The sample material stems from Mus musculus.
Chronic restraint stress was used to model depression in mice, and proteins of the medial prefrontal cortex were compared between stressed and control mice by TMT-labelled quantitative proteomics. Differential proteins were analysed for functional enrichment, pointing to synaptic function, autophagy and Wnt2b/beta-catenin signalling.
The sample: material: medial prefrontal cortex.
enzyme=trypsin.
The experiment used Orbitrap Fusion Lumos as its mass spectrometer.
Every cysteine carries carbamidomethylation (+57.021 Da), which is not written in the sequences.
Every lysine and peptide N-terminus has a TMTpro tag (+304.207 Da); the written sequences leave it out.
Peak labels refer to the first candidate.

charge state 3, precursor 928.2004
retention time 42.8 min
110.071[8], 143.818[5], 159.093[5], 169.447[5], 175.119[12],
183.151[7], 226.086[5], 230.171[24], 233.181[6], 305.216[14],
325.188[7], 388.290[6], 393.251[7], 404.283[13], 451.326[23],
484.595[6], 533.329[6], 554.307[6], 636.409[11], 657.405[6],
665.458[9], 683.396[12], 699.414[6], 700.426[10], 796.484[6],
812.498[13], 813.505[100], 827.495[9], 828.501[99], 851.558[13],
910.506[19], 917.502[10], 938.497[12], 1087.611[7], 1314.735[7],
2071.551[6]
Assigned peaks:
* 451.326 = y1
* 665.458 = y3
* 851.558 = y5
* 404.283 = b1
* 533.329 = b2
* 938.497 = b6
* 910.506 = a6
* 305.216 = tag ion
Best candidate: VEFSGNPSKYDVSVTLK (probable, 90%)
Mods: only the fixed ones
Calculated mass: 2781.5734 Da
Intensity explained: 21%
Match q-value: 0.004
From protein: Sodium channel regulatory subunit beta-2 (Scn2b, Q56A07)
Protein's organism: Mus musculus
Observed mass: 2781.579 Da